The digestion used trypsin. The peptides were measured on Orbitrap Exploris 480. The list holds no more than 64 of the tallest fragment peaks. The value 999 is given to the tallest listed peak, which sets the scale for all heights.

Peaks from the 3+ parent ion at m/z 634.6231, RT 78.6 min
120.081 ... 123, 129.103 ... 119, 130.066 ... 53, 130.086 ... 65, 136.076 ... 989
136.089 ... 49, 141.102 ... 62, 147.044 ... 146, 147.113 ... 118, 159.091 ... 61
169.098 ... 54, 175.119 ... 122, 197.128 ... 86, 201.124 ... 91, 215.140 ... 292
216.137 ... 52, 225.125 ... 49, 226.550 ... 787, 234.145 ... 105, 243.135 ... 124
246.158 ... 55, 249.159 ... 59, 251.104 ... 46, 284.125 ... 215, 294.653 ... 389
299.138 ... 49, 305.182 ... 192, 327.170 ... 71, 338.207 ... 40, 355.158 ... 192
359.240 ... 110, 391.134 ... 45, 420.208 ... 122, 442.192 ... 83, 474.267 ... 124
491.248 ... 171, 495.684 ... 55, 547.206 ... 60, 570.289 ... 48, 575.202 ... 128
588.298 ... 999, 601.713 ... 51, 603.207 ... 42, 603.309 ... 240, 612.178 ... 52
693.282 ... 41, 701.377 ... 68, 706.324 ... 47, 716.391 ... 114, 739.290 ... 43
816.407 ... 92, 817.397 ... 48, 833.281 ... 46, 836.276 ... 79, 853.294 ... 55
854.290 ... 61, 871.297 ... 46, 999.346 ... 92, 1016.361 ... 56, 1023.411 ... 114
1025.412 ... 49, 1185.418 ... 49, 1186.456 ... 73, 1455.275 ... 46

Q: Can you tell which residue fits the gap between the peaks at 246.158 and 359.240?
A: The gap amounts to 113.082; the matching residue is leucine or isoleucine (L/I) at residue mass 113.084.

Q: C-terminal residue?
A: Arginine, R.

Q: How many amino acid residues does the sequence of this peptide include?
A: Residue count: 15.

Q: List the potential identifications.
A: {"KFDEWSDDYLEDLAR": "firm, 99%"}

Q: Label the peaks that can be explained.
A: imm F at 120.08; imm Y at 136.08; imm W at 159.09; y1 at 175.12; y2 at 246.16; y3 at 359.24; y4 at 474.27; y5 at 603.31; b5 at 706.32; y6 at 716.39; b8 at 1023.41; b9 at 1186.46

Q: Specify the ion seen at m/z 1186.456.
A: m/z 1186.456 represents b9, namely the first 9 residues (KFDEWSDDY), charge 1+.